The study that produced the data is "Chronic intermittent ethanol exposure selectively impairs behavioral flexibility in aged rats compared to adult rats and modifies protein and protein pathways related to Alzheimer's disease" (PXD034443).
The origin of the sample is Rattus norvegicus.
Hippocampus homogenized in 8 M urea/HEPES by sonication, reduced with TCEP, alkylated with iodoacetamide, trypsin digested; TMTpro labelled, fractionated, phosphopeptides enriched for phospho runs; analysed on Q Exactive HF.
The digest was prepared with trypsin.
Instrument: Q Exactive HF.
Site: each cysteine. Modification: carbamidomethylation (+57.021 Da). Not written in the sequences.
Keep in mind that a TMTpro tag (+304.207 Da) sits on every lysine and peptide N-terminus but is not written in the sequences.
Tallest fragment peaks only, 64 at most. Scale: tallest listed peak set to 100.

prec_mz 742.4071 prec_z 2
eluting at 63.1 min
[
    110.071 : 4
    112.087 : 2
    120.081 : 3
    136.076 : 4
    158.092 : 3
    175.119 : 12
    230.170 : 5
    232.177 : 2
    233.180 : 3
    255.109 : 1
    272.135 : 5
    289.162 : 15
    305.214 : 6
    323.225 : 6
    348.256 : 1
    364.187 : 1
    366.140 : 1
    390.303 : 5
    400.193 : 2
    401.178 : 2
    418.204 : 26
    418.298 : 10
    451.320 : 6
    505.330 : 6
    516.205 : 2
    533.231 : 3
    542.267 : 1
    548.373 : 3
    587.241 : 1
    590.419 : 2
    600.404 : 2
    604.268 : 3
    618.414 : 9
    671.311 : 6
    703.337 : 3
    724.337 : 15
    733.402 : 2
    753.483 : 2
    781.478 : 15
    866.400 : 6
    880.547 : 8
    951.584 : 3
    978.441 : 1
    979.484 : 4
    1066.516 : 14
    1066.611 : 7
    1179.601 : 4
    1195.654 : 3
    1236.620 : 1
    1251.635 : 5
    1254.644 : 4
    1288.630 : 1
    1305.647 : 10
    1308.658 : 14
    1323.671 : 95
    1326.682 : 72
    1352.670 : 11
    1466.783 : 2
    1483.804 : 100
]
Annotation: {"1483.80": "precursor", "418.20": "y_3", "781.48": "b_4", "289.16": "y_2", "1066.52": "y_9", "175.12": "y_1", "418.30": "b_1", "618.41": "b_3", "880.55": "b_5", "1066.61": "b_7", "305.21": "cleaved tag", "505.33": "b_2", "866.40": "y_7", "390.30": "a_1", "272.14": "y_2-NH3", "979.48": "y_8", "136.08": "immonium Y", "604.27": "y_5", "703.34": "y_6", "951.58": "b_6", "1195.65": "b_8", "158.09": "y_1-NH3", "533.23": "y_4", "753.48": "a_4", "733.40": "precursor-H2O^2", "400.19": "y_3-H2O", "112.09": "immonium R-NH3", "401.18": "y_3-NH3", "600.40": "b_3-H2O", "590.42": "a_3", "516.21": "y_4-NH3", "364.19": "int SLY", "587.24": "y_5-NH3"}
Candidates:
- LSLYVADENR, 99%
Molecular formula: C59[13C]7H107N15[15N]2O21
Calculated monoisotopic mass: 1482.8003 Da
Bond coverage: 9 of 9
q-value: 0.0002
Organism: Rattus norvegicus
Neutral mass: 1482.800 Da
Order not shown by the fragments: none